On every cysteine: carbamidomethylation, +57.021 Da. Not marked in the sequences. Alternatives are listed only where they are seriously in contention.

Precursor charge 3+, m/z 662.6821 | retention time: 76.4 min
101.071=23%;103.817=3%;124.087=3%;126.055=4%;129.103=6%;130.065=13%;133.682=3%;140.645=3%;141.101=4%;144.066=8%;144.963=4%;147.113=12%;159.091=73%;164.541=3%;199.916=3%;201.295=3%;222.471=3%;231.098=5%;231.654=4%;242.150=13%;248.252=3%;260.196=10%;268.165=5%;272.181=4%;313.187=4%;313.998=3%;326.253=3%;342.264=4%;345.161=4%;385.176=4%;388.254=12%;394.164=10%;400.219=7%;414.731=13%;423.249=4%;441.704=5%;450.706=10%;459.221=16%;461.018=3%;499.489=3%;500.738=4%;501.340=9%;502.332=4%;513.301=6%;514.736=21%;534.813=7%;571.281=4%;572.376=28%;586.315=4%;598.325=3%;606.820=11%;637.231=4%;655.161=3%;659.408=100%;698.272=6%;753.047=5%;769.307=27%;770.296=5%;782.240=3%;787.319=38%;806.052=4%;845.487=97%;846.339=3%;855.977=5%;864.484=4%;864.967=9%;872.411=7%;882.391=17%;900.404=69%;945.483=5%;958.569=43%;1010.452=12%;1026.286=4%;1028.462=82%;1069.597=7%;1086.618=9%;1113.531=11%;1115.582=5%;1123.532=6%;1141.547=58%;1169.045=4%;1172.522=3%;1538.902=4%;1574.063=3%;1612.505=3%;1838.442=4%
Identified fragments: 147.11 -> y1; 260.20 -> y2; 388.25 -> y3; 501.34 -> y4; 572.38 -> y5; 659.41 -> y6; 845.49 -> y7; 423.25 -> y7++; 958.57 -> y8; 1086.62 -> y9; 864.48 -> y15++; 787.32 -> b7; 394.16 -> b7++; 900.40 -> b8; 450.71 -> b8++; 1028.46 -> b9; 514.74 -> b9++; 1141.55 -> b10; 571.28 -> b10++; 129.10 -> y1-H2O; 414.73 -> y7-NH3++; 1069.60 -> y9-NH3; 534.81 -> y9-H2O++; 698.27 -> b6-H2O; 769.31 -> b7-H2O; 770.30 -> b7-NH3; 882.39 -> b8-H2O; 441.70 -> b8-H2O++; 1010.45 -> b9-H2O; 1123.53 -> b10-H2O; 144.07 -> a1; 231.10 -> a2; 872.41 -> a8; 242.15 -> int LQ; 313.19 -> int ALQ; 400.22 -> int SALQ; 101.07 -> immonium Q; 159.09 -> immonium W
Putative IDs:
#1 [+42.0106]-ESGDREALQLWSALQLK (0.99)
Error: +1.3 ppm
Matched intensity: 80%
Source protein: Ketosamine-3-kinase (FN3KRP, Q9HA64)
Species: Homo sapiens
Precursor neutral mass: 1985.024 Da

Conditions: The sample was prepared from Homo sapiens. The proteins had been digested by trypsin. Spectra were acquired by HCD fragmentation.